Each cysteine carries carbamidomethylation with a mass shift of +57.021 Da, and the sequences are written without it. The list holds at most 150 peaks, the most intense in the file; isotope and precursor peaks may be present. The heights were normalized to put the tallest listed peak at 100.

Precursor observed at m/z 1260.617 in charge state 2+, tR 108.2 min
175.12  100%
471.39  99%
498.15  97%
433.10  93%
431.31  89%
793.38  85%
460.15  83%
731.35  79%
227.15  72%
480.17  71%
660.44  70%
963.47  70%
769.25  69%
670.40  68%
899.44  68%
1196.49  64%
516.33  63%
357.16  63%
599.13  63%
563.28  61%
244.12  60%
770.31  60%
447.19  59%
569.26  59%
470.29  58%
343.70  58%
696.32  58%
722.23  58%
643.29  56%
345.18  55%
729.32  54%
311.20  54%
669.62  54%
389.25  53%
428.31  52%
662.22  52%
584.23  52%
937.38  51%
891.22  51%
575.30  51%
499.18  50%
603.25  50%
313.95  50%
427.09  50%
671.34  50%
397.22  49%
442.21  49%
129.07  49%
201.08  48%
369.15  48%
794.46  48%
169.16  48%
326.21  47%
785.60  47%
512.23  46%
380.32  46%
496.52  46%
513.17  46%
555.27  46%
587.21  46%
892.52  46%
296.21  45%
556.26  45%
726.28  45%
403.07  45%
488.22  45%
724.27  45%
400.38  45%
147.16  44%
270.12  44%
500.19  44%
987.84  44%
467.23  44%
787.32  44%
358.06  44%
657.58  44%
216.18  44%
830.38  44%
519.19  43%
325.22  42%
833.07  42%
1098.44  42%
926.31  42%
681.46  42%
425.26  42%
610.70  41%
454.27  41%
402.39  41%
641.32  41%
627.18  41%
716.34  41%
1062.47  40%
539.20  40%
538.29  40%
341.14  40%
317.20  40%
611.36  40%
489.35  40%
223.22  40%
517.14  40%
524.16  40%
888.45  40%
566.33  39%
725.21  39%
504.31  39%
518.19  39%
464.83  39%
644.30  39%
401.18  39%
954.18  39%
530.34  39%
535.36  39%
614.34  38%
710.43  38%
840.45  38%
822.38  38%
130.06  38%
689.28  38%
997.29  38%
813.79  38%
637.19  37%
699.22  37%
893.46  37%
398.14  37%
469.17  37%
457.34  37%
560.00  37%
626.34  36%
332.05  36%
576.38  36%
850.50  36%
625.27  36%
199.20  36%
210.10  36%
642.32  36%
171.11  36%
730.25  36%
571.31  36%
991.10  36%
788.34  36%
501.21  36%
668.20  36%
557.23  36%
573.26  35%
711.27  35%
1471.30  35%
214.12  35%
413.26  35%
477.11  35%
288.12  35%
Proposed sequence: ASGANSILTELSNEAVAVAM[Oxidation]DDAVR (prob. 0.90)
Share of listed intensity explained: 10% | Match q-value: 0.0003 | Stretches of unproven order: A1-G3, A4-S6, I7-A15, A23-V24
Fragment assignments: y1 (175.12); b3 (216.18); y3 (345.18); y4 (460.15); b6 (488.22); y5 (575.30); y6 (722.23); y7 (793.38); y7 isotope (794.46); y8 (892.52); y9 (963.47); y10 (1062.47)

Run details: Sample source (organism): Salmonella phage SPN3US. Sample details: material: cells; medium: M9CA medium with glucose. Digestion enzyme: trypsin. The experiment used Orbitrap Fusion Lumos as its mass spectrometer. MS2 resolution: low (0.5 m/z tolerance).